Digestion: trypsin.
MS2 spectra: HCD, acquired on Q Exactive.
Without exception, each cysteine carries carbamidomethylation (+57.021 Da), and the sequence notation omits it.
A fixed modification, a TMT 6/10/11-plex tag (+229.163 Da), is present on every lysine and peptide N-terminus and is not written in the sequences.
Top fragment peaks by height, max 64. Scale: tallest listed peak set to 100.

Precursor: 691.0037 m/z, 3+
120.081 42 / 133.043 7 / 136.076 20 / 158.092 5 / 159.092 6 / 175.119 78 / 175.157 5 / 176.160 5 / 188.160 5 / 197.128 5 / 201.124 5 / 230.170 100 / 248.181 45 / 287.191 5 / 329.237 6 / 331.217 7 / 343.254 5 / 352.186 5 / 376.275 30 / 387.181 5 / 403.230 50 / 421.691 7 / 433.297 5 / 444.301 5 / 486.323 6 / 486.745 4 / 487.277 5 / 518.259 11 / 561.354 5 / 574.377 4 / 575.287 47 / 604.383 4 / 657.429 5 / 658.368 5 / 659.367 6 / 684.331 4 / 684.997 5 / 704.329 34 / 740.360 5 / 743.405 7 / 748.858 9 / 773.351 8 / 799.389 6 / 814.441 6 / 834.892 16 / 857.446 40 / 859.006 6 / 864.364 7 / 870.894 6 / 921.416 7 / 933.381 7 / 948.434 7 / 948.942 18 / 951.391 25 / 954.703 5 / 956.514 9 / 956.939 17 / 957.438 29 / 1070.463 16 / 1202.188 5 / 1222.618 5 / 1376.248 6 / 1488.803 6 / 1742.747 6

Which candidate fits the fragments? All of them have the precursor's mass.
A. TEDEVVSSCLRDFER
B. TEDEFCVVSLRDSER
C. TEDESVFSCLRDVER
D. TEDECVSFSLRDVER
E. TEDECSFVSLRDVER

Choice E, TEDECSFVSLRDVER.

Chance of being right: 99%
Matched peaks: {"tag ion": 230.170, "y1": 175.119, "y3": 403.230, "b3": 575.287, "immonium F": 120.081, "y7-NH3": 857.446, "b4": 704.329, "b6": 951.391, "b14^2+": 948.942, "b12^2+": 834.892, "y4": 518.259, "y8-NH3": 956.514, "y12^2+": 748.858, "immonium C(cam)": 133.043, "b1": 331.217, "b6-H2O": 933.381, "b5": 864.364, "y14^2+": 870.894, "y8^2+": 487.277, "y1-NH3": 158.092, "int(SL)": 201.124, "p-H2O^3+": 684.997, "y11^2+": 684.331}